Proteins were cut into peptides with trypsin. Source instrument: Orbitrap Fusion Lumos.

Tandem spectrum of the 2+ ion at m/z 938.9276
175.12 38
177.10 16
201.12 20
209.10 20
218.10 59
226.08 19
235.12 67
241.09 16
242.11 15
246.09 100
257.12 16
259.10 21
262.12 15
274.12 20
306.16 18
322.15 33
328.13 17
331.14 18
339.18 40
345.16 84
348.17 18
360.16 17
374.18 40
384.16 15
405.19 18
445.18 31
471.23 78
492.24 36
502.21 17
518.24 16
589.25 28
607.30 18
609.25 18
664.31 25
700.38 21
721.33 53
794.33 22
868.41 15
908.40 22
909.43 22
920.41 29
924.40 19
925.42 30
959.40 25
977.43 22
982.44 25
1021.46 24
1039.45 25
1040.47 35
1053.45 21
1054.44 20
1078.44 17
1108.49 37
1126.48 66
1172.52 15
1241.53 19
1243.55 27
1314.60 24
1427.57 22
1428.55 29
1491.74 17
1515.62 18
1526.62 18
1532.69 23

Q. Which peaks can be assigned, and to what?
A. 246.09: b2 | 345.16: b3 | 471.23: y4 | 218.10: a2 | 374.18: y3 | 1040.47: y9-H2O | 1243.55: y11 | 959.40: y8 | 1314.60: y12 | 1532.69: y14 | 306.16: internal PHA | 328.13: b3-NH3 | 257.12: internal AAN | 1172.52: y10

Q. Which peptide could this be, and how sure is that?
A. NMVFAAANVMNENPHAF (0.99)

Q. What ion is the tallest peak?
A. The signal at m/z 246.09 is annotated b2: the first 2 residues (NM), charge 1+.